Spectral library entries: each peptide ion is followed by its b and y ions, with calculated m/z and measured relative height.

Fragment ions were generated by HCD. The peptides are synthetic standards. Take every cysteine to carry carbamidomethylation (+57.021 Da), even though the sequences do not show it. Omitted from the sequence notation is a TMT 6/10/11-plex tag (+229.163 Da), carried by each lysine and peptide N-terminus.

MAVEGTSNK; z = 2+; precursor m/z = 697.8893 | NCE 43
{361.211, 85} b1
{376.276, 35} y1
{432.248, 100} b2
{490.319, 19} y2
{531.316, 45} b3
{577.351, 22} y3
{660.359, 35} b4
{678.398, 7} y4
{717.380, 17} b5
{735.420, 33} y5
{818.428, 9} b6
{864.462, 24} y6
{905.460, 5} b7
{963.531, 12} y7
{1019.503, 5} b8
{1034.568, 11} y8

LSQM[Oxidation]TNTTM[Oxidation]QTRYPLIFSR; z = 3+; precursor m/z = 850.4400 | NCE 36
{175.119, 100} y1
{262.151, 14} y2
{343.254, 89} b1
{366.724, 8} y6(2+)
{409.219, 31} y3
{430.286, 39} b2
{448.255, 6} y7(2+)
{522.303, 14} y4
{526.306, 22} y8(2+)
{558.345, 47} b3
{576.830, 8} y9(2+)
{635.388, 8} y5
{640.859, 19} y10(2+)
{705.380, 14} b4
{732.440, 92} y6
{764.901, 17} y12(2+)
{806.428, 17} b5
{815.424, 22} y13(2+)
{872.446, 44} y14(2+)
{895.504, 75} y7
{920.471, 14} b6
{922.970, 11} y15(2+)
{1014.508, 14} b15(2+)
{1021.519, 11} b7
{1071.050, 6} b16(2+)
{1104.033, 8} y18(2+)
{1122.566, 8} b8
{1144.584, 6} b17(2+)
{1188.100, 6} b18(2+)

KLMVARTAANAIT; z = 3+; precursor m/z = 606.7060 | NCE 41
{120.066, 29} y1
{233.150, 11} y2
{294.218, 18} b1(2+)
{350.760, 15} b2(2+)
{416.280, 19} b3(2+)
{465.814, 17} b4(2+)
{501.333, 11} b5(2+)
{579.383, 6} b6(2+)
{587.428, 10} b1
{629.907, 4} b7(2+)
{665.426, 12} b8(2+)
{700.944, 25} b9(2+)
{757.966, 100} b10(2+)
{793.484, 14} b11(2+)
{888.490, 2} y9
{987.558, 2} y10
{1001.658, 2} b5
{1118.599, 1} y11
{1231.683, 3} y12
{1400.881, 6} b9

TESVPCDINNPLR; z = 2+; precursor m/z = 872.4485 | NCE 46
{175.119, 75} y1
{288.203, 4} y2
{331.218, 37} b1
{385.256, 28} y3
{460.260, 84} b2
{499.299, 8} y4
{547.292, 100} b3
{613.342, 5} y5
{646.361, 47} b4
{726.426, 38} y6
{841.453, 3} y7
{903.444, 3} b6
{1001.483, 3} y8
{1018.471, 16} b7
{1098.536, 8} y9

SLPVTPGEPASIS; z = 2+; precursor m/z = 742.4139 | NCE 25
{219.134, 6} y2
{306.166, 3} y3
{430.286, 11} b2
{474.256, 44} y5
{626.407, 28} b4
{727.455, 100} b5
{757.373, 26} y8
{858.420, 8} y9
{881.529, 3} b7
{1010.572, 95} b8
{1054.542, 2} y11
{1178.662, 5} b10
{1265.694, 5} b11

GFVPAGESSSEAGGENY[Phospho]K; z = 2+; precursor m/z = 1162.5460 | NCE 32
{287.192, 9} b1
{376.276, 19} y1
{434.260, 53} b2
{533.328, 100} b3
{619.305, 7} y2
{701.418, 10} b5
{733.348, 13} y3
{758.440, 3} b6
{887.482, 10} b7
{896.385, 7} y15(2+)
{919.412, 7} y5
{974.514, 4} b8
{976.434, 13} y6
{1047.471, 11} y7
{1061.547, 5} b9
{1148.578, 3} b10
{1176.514, 3} y8
{1263.546, 5} y9
{1277.621, 6} b11
{1348.658, 3} b12
{1350.578, 5} y10
{1405.680, 3} b13
{1437.610, 6} y11
{1623.674, 4} y13
{1791.764, 16} y15

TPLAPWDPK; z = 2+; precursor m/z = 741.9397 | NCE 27
{331.218, 25} b1
{376.276, 2} y1
{436.247, 2} y5(2+)
{471.766, 1} y6(2+)
{473.328, 100} y2
{541.355, 5} b3
{576.834, 5} y8(2+)
{588.355, 2} y3
{612.392, 18} b4
{871.488, 11} y5
{942.525, 2} y6
{1010.551, 32} b7
{1152.661, 6} y8

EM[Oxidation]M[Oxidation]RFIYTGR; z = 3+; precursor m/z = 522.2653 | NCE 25
{175.119, 45} y1
{232.140, 8} y2
{248.629, 6} y4(2+)
{305.171, 4} y5(2+)
{333.188, 17} y3
{359.213, 37} b1
{405.196, 44} b4(2+)
{478.730, 11} b5(2+)
{496.251, 100} y4
{506.248, 10} b2
{530.274, 8} y8(2+)
{535.272, 11} b6(2+)
{603.792, 28} y9(2+)
{609.336, 31} y5
{616.804, 13} b7(2+)
{667.328, 20} b8(2+)
{695.838, 49} b9(2+)
{756.404, 47} y6

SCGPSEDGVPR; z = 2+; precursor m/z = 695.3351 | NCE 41
{175.119, 18} y1
{272.172, 28} y2
{317.202, 14} b1
{371.240, 2} y3
{428.262, 100} y4
{477.233, 14} b2
{534.254, 21} b3
{543.289, 10} y5
{631.307, 1} b4
{672.331, 2} y6
{718.339, 9} b5
{759.363, 1} y7
{847.382, 7} b6
{856.416, 5} y8
{913.437, 8} y9
{962.409, 27} b7
{1019.430, 26} b8
{1073.468, 6} y10
{1118.499, 5} b9

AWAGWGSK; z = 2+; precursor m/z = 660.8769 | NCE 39
{301.207, 100} b1
{376.276, 27} y1
{463.308, 19} y2
{487.287, 53} b2
{520.329, 48} y3
{558.324, 34} b3
{615.345, 32} b4
{706.409, 18} y4
{763.430, 43} y5
{801.424, 10} b5
{834.467, 30} y6
{858.446, 8} b6
{945.478, 3} b7
{1020.546, 19} y7

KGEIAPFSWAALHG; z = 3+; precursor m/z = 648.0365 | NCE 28
{213.098, 57} y2
{294.218, 2} b1(2+)
{326.182, 11} y3
{387.250, 5} b3(2+)
{397.219, 5} y4
{443.792, 5} b4(2+)
{468.257, 2} y5
{479.310, 16} b5(2+)
{493.248, 2} y9(2+)
{527.837, 2} b6(2+)
{601.371, 7} b7(2+)
{644.887, 17} b8(2+)
{737.927, 15} b9(2+)
{773.445, 42} b10(2+)
{808.964, 100} b11(2+)
{865.506, 53} b12(2+)
{886.576, 2} b4
{957.613, 3} b5
{985.489, 4} y9

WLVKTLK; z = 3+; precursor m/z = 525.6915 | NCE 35
{376.276, 43} y1
{416.250, 46} b1
{474.336, 28} y4(2+)
{489.360, 21} y2
{493.334, 20} b4(2+)
{523.871, 45} y5(2+)
{529.334, 31} b2
{543.857, 17} b5(2+)
{580.413, 100} y6(2+)
{590.407, 33} y3
{600.399, 27} b6(2+)
{628.402, 22} b3
{947.665, 10} y4
{985.660, 2} b4
{1046.734, 2} y5

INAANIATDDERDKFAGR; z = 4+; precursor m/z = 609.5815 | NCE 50
{175.119, 26} y1
{232.140, 7} y2
{303.178, 11} y3
{343.254, 41} b1
{360.215, 1} y7(3+)
{403.230, 4} y8(3+)
{404.256, 12} y5(2+)
{450.246, 10} y4
{457.297, 100} b2
{461.769, 7} y6(2+)
{528.334, 87} b3
{539.820, 2} y7(2+)
{599.371, 45} b4
{604.341, 6} y8(2+)
{661.854, 2} y9(2+)
{713.414, 37} b5
{805.410, 1} y12(2+)
{807.504, 6} y5
{826.498, 1} b6
{922.531, 2} y6

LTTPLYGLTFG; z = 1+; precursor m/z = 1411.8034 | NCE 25
{343.254, 15} b1
{444.302, 22} b2
{545.350, 97} b3
{657.324, 5} y6
{755.486, 62} b5
{867.461, 50} y8
{918.550, 100} b6
{968.509, 9} y9
{975.571, 43} b7
{1069.556, 4} y10
{1088.655, 92} b8
{1189.703, 63} b9
{1336.771, 39} b10